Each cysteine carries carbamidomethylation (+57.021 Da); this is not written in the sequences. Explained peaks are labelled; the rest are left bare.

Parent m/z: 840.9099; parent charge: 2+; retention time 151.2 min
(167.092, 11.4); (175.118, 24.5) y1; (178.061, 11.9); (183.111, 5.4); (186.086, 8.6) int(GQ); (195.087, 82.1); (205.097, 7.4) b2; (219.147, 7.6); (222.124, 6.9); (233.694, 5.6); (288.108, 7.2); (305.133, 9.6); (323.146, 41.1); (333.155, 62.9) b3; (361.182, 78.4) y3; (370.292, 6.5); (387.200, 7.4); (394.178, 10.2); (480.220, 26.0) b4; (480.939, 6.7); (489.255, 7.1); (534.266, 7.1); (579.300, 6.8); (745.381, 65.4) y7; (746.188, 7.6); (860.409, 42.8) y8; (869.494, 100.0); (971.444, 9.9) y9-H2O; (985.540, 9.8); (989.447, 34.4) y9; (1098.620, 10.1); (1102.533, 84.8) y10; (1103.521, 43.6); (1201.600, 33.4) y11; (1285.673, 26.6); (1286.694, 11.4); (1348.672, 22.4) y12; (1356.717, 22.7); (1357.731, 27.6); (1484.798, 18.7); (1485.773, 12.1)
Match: FGQFVLEDGVIDGER - 0.90
PTMs: none
Precursor mass error: -6.1 ppm
Intensity explained: 49%
Organism: Pseudomonas aeruginosa
Residues the ladder does not order: F1-G2, G9-D12, G13-E14

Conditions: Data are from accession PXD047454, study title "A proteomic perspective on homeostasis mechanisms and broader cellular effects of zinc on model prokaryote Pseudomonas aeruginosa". Taxonomy: Pseudomonas aeruginosa PAO1. Recorded for this sample: material: cells; medium: M9 minimal medium; time: 16 h (mid-log phase). For digestion, trypsin was used. The instrument used was Q Exactive.